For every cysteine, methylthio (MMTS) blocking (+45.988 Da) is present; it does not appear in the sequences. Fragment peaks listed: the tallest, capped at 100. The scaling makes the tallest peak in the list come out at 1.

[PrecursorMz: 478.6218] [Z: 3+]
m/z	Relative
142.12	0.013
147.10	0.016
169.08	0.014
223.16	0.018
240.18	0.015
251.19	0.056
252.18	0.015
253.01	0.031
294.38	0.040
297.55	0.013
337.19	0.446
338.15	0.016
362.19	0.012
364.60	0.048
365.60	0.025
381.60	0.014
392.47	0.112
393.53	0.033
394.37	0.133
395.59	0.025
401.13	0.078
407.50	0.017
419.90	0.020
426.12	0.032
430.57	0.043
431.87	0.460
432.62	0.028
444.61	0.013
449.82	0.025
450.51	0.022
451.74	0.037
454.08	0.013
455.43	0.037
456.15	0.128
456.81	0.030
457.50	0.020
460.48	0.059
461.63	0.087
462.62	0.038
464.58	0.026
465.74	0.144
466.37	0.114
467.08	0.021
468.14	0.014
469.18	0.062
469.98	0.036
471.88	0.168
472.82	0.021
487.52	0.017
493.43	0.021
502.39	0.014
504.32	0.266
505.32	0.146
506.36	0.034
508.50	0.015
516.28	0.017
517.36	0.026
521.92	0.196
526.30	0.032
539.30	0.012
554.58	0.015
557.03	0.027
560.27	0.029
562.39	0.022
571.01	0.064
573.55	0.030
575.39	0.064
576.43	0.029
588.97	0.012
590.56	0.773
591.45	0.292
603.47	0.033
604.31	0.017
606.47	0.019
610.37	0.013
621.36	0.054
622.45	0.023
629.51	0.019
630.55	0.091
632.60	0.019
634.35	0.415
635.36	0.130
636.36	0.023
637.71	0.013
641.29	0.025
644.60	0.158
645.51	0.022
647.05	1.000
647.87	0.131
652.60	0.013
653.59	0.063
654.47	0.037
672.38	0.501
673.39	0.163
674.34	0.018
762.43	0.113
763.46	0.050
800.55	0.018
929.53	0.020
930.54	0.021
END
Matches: {"[Acetyl]-VLHLEKPAPIFK": "high, 99%"}
Chemical formula: C70H112N16O16; Calculated monoisotopic mass: 1432.8442 Da; Precursor error: -0.5 ppm; Matched intensity: 61%; Protein's organism: Bemisia tabaci; Observed mass: 1432.844 Da
Explained peaks: y6++ at 337.19 | y11+++ at 431.87 | b8++ or y8++ at 465.74 | y4+ at 504.32 | y9++ at 521.92 | b10++ at 571.01 | y5+ at 575.39 | y5+ iso1 at 576.43 | y10++ at 590.56 | b5+ at 634.35 | b5+ iso1 at 635.36 | b11++ at 644.60 | y11++ at 647.05 | y6+ at 672.38 | y6+ iso1 at 673.39 | b6+ at 762.43 | b6+ iso1 at 763.46 | y8+ at 929.53 | b8+ at 930.54

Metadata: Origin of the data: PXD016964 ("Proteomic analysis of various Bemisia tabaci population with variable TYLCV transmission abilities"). Organism: Bemisia tabaci. Proteolysis: trypsin. Recorded on LTQ Orbitrap Velos. Fragment m/z values are accurate only to about 0.5.